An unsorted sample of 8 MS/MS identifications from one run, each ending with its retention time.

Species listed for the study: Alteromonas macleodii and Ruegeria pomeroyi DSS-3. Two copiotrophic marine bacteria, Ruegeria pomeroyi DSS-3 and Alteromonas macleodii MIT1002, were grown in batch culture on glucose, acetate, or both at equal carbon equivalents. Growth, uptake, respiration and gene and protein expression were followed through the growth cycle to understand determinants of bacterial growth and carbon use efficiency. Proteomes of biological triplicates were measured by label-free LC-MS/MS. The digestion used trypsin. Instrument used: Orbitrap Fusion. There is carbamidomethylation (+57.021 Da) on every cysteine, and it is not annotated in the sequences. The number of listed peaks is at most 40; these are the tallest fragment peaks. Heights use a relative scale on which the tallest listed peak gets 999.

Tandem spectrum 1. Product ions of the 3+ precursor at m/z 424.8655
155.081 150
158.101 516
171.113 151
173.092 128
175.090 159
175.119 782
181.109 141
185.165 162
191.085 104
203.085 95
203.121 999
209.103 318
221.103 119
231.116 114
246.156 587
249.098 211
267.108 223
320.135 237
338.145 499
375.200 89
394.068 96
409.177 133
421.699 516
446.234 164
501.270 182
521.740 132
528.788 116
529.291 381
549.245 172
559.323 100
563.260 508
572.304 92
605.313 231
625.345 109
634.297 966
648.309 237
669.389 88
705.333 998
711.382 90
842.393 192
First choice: MVAEHAAGMEAR
Est. probability: 99%
Ions assigned:
a2: 203.121
y7: 705.333
y6: 634.297
y1: 175.119
y2: 246.156
y8^2: 421.699
y5: 563.260
int(AEH): 338.145
int(HA): 209.103
int(AEH-18): 320.135
int(EH): 267.108
int(EH-18): 249.098
y8: 842.393
int(VA): 171.113
int(HA-28): 181.109
y10^2: 521.740
b2: 231.116
y3: 375.200
Recorded at 40.3 min

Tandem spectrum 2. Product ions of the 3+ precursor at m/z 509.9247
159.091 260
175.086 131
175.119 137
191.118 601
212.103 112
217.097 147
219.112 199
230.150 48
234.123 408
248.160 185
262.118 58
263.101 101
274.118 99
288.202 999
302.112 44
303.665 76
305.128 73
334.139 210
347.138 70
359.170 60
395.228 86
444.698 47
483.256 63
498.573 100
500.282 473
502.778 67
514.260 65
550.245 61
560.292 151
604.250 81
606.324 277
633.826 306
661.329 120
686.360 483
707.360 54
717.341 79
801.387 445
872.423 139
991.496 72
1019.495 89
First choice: NFFDRIEPNFTK
Est. probability: 99%
Ions assigned:
a2: 234.123
y10^2: 633.826
y5: 606.324
y2: 248.160
y9^2: 560.292
b8: 1019.495
y3: 395.228
y5^2: 303.665
a8: 991.496
y8^2: 502.778
int(DRIE): 514.260
int(PNF): 359.170
b2: 262.118
y11^2: 707.360
y2-18: 230.150
Likely co-fragmented peptide: AFDWPDIR (2+), giving y1 175.119, b2 219.112, y2 288.202, b3 334.139, y4 500.282, y5 686.360, y6 801.387
Recorded at 99.9 min

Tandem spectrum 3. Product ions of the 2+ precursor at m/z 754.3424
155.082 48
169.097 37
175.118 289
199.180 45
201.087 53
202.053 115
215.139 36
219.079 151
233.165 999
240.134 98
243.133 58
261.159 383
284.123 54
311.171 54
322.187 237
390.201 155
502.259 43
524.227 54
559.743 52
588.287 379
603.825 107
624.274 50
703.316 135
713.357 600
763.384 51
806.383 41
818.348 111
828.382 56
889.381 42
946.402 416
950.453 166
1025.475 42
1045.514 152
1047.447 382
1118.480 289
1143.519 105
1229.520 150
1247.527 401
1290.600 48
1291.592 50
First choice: FIEATGADDHEFR
Est. probability: 99%
Ions assigned:
a2: 233.165
y8: 946.402
y11: 1247.527
b2: 261.159
y9: 1047.447
y4: 588.287
y1: 175.118
y10: 1118.480
y2: 322.187
b3: 390.201
y11-18: 1229.520
y5: 703.316
y6: 818.348
int(IE): 243.133
y9^2: 524.227
int(EA): 201.087
y10^2: 559.743
y11^2: 624.274
y7: 889.381
int(IE-28): 215.139
Recorded at 62.9 min

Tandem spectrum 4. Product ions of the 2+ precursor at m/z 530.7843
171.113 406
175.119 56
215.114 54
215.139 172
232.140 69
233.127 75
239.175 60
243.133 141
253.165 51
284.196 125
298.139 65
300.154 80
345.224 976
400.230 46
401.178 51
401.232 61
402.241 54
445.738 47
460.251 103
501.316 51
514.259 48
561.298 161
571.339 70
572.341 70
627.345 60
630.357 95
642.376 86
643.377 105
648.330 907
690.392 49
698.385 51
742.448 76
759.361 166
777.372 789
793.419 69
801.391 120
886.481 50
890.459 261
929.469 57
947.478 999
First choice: IGLESTDLRG
Est. probability: 99%
Ions assigned:
y9: 947.478
y3: 345.224
y6: 648.330
y7: 777.372
b2: 171.113
y8: 890.459
int(LE-28): 215.139
y7-18: 759.361
y5: 561.298
int(LE): 243.133
b3: 284.196
y4: 460.251
int(GLE): 300.154
y2: 232.140
y9-18: 929.469
y2-17: 215.114
Recorded at 69.4 min

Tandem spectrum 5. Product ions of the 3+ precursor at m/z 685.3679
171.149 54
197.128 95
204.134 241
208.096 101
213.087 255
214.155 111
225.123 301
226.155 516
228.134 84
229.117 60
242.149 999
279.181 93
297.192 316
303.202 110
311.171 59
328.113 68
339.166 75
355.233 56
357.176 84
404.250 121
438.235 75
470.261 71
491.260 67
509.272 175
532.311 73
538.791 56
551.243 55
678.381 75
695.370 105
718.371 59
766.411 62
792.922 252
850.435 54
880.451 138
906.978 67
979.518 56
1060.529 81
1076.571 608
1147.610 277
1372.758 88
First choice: IQIDPDPKAPVNAYQTVGK
Est. probability: 99%
Ions assigned:
b2: 242.149
y10: 1076.571
int(PK): 226.155
int(PKA): 297.192
b2-17: 225.123
y11: 1147.610
int(DP): 213.087
y15^2: 792.922
y2: 204.134
int(PDPKA): 509.272
y8: 880.451
y4: 404.250
a2: 214.155
y3: 303.202
y6: 695.370
int(PV): 197.128
y13: 1372.758
int(QID): 357.176
int(PDPK): 438.235
y5: 532.311
b4: 470.261
int(DPD): 328.113
y17^2: 906.978
y7: 766.411
int(ID): 229.117
int(PVN): 311.171
b3: 355.233
y10^2: 538.791
y9: 979.518
y16^2: 850.435
Recorded at 77.8 min

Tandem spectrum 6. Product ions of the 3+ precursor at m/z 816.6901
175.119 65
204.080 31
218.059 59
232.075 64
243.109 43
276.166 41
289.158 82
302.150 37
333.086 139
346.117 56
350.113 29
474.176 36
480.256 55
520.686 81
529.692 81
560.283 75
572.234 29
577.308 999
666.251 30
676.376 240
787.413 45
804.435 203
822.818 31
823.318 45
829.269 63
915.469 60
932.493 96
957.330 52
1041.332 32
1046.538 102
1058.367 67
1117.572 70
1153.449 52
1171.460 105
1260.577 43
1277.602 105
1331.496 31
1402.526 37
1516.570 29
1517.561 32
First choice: CGDCAAGHQTICANQQVPGFTR
Est. probability: 99%
Ions assigned:
y5: 577.308
y6: 676.376
y7: 804.435
b3: 333.086
b11: 1171.460
y11: 1277.602
y9: 1046.538
y8: 932.493
y5^2: 289.158
b10-18^2: 520.686
b10^2: 529.692
y5-17: 560.283
y10: 1117.572
b10: 1058.367
y1: 175.119
int(CA): 232.075
b8: 829.269
y8-17: 915.469
b2: 218.059
int(CAN): 346.117
y4: 480.256
b9: 957.330
b11-18: 1153.449
y7-17: 787.413
b15^2 13C: 823.318
int(NQ): 243.109
y11-17: 1260.577
y2: 276.166
b13: 1402.526
int(PGF): 302.150
int(CANQ): 474.176
b14 13C: 1517.561
b15^2: 822.818
int(CA-28): 204.080
b12: 1331.496
b12^2: 666.251
b14: 1516.570
Recorded at 67.7 min

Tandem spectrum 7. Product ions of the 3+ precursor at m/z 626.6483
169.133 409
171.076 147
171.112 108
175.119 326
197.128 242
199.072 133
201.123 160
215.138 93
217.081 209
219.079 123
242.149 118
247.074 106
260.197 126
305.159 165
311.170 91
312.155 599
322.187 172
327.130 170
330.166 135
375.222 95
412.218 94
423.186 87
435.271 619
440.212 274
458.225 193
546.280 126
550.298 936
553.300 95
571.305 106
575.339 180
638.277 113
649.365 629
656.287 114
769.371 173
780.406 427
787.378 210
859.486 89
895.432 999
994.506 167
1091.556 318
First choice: AGLSEISEPVDMVDIFR
Est. probability: 99%
Ions assigned:
y7: 895.432
y4: 550.298
y5: 649.365
y3: 435.271
int(PVD): 312.155
y6: 780.406
int(PV-28): 169.133
y1: 175.119
y9: 1091.556
b5-18: 440.212
int(PV): 197.128
b8: 787.378
int(SE): 217.081
b5: 458.225
b8-18: 769.371
y2: 322.187
y8: 994.506
y2-17: 305.159
int(LS): 201.123
int(LSE): 330.166
int(SE-18): 199.072
y9^2: 546.280
int(DM-28): 219.079
b3: 242.149
int(GL): 171.112
b6: 571.305
int(DM): 247.074
b6-18: 553.300
b4-18: 311.170
Recorded at 129.7 min

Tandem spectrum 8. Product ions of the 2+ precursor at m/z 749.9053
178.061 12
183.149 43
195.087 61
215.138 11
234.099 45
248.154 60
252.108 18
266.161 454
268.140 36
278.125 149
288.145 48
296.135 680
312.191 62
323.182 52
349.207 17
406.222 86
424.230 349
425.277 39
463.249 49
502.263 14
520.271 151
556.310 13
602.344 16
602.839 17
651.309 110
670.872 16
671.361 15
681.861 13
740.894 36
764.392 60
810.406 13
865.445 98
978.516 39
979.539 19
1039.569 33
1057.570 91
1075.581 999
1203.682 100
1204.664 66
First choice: TGHKPITLMGGGTTK
Est. probability: 99%
Ions assigned:
y11: 1075.581
b3: 296.135
int(HK): 266.161
b4: 424.230
y6: 520.271
b3-18: 278.125
y7: 651.309
y12: 1203.682
y9: 865.445
y11-18: 1057.570
y4: 406.222
int(PIT): 312.191
int(GH): 195.087
y8: 764.392
int(GHK): 323.182
y5: 463.249
y10: 978.516
int(PITL): 425.277
p-18^2: 740.894
a3: 268.140
b9: 979.539
y3: 349.207
y13^2: 670.872
y12^2: 602.344
y6-18: 502.263
int(IT): 215.138
Recorded at 43.6 min